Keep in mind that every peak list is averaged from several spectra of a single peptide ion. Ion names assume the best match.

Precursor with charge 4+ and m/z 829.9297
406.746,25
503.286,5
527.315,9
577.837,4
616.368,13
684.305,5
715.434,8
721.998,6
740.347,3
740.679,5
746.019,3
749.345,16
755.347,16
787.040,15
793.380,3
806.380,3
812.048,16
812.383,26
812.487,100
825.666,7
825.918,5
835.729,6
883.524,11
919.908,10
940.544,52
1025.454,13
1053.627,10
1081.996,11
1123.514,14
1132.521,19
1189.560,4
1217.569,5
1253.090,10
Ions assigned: y4+ = 503.29, y5+ +I = 616.37, y6+ +V = 715.43, y7+ +P = 812.49, y7++ = 406.75, y8+ +A = 883.52, y9+ +G = 940.54, y10+ +I = 1053.63, y10++ = 527.32, y11++ +T = 577.84, b7+ = 793.38, b16++ = 919.91, b18++ +PN = 1025.45, b19++ +L = 1082.00, b20++ +T = 1132.52, b20+++ = 755.35, b22++ +IG = 1217.57, b22+++ = 812.05, b23++ +A = 1253.09, b23+++ = 835.73, b20-H2O++ = 1123.51, prec-NH3++++ = 825.67, b22+++ isotope = 812.38, prec-NH3++++ isotope = 825.92
Possible peptides: {"LGADWLHMDIMDGHFVPNLTIGAPVIQSLR": "90%"}
Chemical formula: C150H234N40O41S2
Matched intensity: 87%
Backbone bonds with an ion: 11 of 29
Stretches of unproven order: L1-H7, M8-V16, P17-N18, Q27-R30

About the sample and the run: Organism(s): Zea mays. Fragmentation = CID.